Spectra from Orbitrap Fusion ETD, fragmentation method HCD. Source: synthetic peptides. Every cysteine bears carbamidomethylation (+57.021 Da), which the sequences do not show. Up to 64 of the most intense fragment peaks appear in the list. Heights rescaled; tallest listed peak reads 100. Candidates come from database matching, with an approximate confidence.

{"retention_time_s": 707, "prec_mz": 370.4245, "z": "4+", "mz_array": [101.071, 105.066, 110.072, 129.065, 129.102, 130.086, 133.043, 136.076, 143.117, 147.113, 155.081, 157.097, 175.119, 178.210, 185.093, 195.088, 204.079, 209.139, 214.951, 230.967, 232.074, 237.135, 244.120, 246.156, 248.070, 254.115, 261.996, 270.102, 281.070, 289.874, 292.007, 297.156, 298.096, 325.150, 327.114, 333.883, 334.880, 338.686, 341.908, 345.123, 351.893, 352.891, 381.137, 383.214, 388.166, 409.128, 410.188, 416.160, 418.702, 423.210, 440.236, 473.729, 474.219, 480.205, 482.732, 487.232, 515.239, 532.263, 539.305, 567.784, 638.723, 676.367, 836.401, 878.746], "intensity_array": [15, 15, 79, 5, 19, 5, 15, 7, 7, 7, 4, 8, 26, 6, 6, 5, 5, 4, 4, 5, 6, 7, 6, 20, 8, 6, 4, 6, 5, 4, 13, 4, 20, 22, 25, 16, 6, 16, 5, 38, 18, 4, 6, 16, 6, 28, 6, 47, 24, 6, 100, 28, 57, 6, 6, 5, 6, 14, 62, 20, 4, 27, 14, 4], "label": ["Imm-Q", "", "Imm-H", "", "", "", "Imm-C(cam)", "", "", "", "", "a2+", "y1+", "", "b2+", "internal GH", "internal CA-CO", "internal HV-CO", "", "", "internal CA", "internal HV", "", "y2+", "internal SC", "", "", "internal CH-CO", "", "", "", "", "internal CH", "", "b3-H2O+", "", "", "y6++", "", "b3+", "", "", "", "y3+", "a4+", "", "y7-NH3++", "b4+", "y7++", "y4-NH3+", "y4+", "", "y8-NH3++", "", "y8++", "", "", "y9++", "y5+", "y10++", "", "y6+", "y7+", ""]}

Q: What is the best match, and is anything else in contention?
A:
1. PSCAVQCHVGHAR, 0.99

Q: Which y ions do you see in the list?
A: y1, y2, y3, y4, y5, y6, y7, y8, y9 and y10.

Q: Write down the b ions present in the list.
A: b2, b3 and b4.